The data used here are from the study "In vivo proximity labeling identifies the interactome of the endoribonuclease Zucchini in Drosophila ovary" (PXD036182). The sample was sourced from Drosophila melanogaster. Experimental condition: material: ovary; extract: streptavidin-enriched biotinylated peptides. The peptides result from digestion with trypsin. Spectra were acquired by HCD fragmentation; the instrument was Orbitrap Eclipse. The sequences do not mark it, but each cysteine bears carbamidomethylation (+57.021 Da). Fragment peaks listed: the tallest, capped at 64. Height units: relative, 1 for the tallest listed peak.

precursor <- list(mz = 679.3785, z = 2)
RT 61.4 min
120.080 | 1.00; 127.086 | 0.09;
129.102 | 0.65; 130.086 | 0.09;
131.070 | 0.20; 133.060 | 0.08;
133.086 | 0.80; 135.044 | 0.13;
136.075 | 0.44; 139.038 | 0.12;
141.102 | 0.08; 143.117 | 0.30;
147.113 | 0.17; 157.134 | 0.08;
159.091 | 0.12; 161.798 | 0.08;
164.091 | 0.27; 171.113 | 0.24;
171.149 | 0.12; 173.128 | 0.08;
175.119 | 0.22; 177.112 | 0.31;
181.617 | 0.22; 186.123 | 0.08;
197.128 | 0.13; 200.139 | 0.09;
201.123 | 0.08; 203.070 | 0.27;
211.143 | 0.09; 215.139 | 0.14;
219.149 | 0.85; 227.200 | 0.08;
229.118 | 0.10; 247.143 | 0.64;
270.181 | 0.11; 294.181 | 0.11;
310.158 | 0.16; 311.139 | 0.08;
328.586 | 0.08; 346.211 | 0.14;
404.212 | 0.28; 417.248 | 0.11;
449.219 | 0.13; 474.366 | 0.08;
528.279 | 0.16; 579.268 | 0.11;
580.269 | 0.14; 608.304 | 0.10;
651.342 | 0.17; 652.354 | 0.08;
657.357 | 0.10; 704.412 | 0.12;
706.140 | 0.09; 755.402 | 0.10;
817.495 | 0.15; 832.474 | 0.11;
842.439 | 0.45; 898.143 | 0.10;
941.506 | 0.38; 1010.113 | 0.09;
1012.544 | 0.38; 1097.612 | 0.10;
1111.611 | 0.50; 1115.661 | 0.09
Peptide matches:
1. FVVAVSNLSFFK, probability 99%
Elemental formula: C67H100N14O16; Precursor error: -1.3 ppm; Intensity explained: 44%; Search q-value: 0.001; From protein: AT30094p (Dmel\CG31717, Q8T8T9); Residues: 22-33; Protein's organism: Drosophila melanogaster; Observed mass: 1356.742 Da; Specificity: one end was not made by the enzyme; Stretches of unproven order: F1-V2, N7-L8, S9-F10
Marked peaks:
120.080 | 1.00 (imm. F); 127.086 | 0.09 (unknown);
129.102 | 0.65 (y1-H2O); 130.086 | 0.09 (y1-NH3);
131.070 | 0.20 (unknown); 133.060 | 0.08 (unknown);
133.086 | 0.80 (unknown); 135.044 | 0.13 (unknown);
136.075 | 0.44 (unknown); 139.038 | 0.12 (unknown);
141.102 | 0.08 (unknown); 143.117 | 0.30 (unknown);
147.113 | 0.17 (y1); 157.134 | 0.08 (unknown);
159.091 | 0.12 (unknown); 161.798 | 0.08 (unknown);
164.091 | 0.27 (unknown); 171.113 | 0.24 (unknown);
171.149 | 0.12 (unknown); 173.128 | 0.08 (unknown);
175.119 | 0.22 (unknown); 177.112 | 0.31 (unknown);
181.617 | 0.22 (unknown); 186.123 | 0.08 (unknown);
197.128 | 0.13 (unknown); 200.139 | 0.09 (unknown);
201.123 | 0.08 (unknown); 203.070 | 0.27 (unknown);
211.143 | 0.09 (unknown); 215.139 | 0.14 (unknown);
219.149 | 0.85 (a2); 227.200 | 0.08 (unknown);
229.118 | 0.10 (unknown); 247.143 | 0.64 (b2);
270.181 | 0.11 (internal-VVA); 294.181 | 0.11 (y2);
310.158 | 0.16 (unknown); 311.139 | 0.08 (unknown);
328.586 | 0.08 (unknown); 346.211 | 0.14 (b3);
404.212 | 0.28 (unknown); 417.248 | 0.11 (b4);
449.219 | 0.13 (unknown); 474.366 | 0.08 (unknown);
528.279 | 0.16 (y4); 579.268 | 0.11 (unknown);
580.269 | 0.14 (unknown); 608.304 | 0.10 (unknown);
651.342 | 0.17 (unknown); 652.354 | 0.08 (unknown);
657.357 | 0.10 (unknown); 704.412 | 0.12 (unknown);
706.140 | 0.09 (unknown); 755.402 | 0.10 (y6);
817.495 | 0.15 (unknown); 832.474 | 0.11 (unknown);
842.439 | 0.45 (y7); 898.143 | 0.10 (unknown);
941.506 | 0.38 (y8); 1010.113 | 0.09 (unknown);
1012.544 | 0.38 (y9); 1097.612 | 0.10 (unknown);
1111.611 | 0.50 (y10); 1115.661 | 0.09 (unknown)